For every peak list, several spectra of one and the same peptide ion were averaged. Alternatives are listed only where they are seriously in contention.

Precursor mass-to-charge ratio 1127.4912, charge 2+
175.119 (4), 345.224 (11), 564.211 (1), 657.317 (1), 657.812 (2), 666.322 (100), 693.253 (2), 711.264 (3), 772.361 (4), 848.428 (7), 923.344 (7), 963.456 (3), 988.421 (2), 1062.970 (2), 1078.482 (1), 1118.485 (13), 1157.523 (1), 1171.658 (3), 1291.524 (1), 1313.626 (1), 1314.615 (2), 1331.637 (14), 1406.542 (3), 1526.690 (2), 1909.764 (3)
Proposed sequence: EMGYTEPDPRDDLSGMDVAR
How sure: 0.90
Also possible: none in contention
Modifications: none | Molecular formula: C92H144N26O36S2 | Calculated monoisotopic mass: 2252.9678 Da | Order not fixed by the main ion series: M2-E6, P7-D8, P9-R10, L13-D17, V18-A19
Marked peaks: y1 = 175.12; y3 = 345.22; y8 = 848.43; y9 = 963.46; y10 = 1078.48; y12 = 1331.64; y12^2+ = 666.32; y14^2+ = 772.36; y19^2+ = 1062.97; b6 = 711.26; b8 = 923.34; b11 = 1291.52; b12 = 1406.54; b17 = 1909.76; y12-H2O = 1313.63; y12-NH3 = 1314.62; y12-H2O^2+ = 657.32; y12-NH3^2+ = 657.81; y14-NH3 = 1526.69; b5-H2O = 564.21; b6-H2O = 693.25; parent-H2O^2+ = 1118.49

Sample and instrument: The sample comes from Escherichia coli. The fragmentation method was HCD.